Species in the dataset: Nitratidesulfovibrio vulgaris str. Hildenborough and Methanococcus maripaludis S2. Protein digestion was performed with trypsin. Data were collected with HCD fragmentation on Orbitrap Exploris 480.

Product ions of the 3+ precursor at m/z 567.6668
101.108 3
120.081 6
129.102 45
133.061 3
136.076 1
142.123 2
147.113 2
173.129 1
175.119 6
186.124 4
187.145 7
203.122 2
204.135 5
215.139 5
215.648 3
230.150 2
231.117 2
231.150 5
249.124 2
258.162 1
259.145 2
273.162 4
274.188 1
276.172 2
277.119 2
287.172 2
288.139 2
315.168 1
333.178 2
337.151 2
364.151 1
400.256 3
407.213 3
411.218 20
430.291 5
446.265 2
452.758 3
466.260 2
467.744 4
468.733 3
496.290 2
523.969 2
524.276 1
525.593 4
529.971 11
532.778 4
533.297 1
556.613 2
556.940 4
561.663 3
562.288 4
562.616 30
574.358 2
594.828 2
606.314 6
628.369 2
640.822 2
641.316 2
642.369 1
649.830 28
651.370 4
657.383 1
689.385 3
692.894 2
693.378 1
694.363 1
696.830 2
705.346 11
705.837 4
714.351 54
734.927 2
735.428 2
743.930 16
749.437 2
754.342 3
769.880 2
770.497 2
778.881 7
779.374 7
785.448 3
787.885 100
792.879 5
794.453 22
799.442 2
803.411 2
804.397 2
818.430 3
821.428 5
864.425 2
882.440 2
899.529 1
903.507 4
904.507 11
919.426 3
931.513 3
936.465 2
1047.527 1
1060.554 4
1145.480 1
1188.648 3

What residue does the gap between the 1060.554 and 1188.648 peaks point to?
Difference 128.094, in line with lysine (K) (residue mass 128.095).

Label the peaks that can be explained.
- 147.113: y1 +K
- 204.135: y2 +G
- 333.178: y3 +E
- 446.265: y4 +I
- 574.358: y5 +K
- 689.385: y6 +D
- 818.430: y7 +E
- 931.513: y8 +I
- 466.260: y8^2
- 1060.554: y9 +E
- 1188.648: y10 +K
- 594.828: y10^2
- 651.370: y11^2 +I
- 743.930: y13^2 +GK
- 496.290: y13^3
- 794.453: y14^2 +T
- 529.971: y14^3
- 215.139: b2 +IT
- 400.256: b4 +GK
- 628.369: b11^2
- 749.437: b13^2 +IE
- 129.102: y1-H2O
- 186.124: y2-H2O
- 315.168: y3-H2O
- 642.369: y11-H2O^2
- 734.927: y13-H2O^2
- 785.448: y14-H2O^2
- 187.145: a2
- 561.663: precursor-H2O^3
- 101.108: imm(K)
- 735.428: y13-H2O^2 iso1

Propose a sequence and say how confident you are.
{"ITGKIKEIEDKIEGK": "very strong"}